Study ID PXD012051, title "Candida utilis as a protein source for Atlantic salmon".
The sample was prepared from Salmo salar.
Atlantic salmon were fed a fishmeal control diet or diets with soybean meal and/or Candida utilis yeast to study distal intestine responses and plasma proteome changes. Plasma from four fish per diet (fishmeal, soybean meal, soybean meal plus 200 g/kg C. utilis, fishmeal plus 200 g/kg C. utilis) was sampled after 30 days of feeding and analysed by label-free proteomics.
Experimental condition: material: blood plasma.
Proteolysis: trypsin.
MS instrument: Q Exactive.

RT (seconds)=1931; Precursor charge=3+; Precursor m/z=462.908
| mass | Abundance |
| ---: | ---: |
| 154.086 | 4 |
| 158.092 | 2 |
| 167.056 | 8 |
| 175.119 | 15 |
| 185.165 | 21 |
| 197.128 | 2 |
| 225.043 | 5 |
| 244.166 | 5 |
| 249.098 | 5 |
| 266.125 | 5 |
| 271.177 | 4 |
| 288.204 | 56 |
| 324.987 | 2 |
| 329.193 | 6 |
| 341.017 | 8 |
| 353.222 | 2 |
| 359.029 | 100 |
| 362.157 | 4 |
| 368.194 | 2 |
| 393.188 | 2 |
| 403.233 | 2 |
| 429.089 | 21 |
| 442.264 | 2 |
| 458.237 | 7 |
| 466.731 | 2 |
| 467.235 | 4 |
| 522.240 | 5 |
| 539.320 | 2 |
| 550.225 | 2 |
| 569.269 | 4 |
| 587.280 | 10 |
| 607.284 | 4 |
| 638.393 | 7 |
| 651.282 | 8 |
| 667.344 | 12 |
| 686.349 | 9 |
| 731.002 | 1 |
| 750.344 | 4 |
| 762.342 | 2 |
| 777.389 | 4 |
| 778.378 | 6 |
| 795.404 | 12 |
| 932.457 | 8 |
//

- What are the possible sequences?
  LVNQHQTYDLR [99%]

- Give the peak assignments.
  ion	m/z
y(2)	288.20
a(2)	185.17
y(1)	175.12
y(6)	795.40
y(5)	667.34
y(7)	932.46
y(6)-17	778.38
y(8)-17^2	522.24
y(6)-18	777.39
y(2)-17	271.18
y(1)-17	158.09
y(7)^2	466.73
y(3)	403.23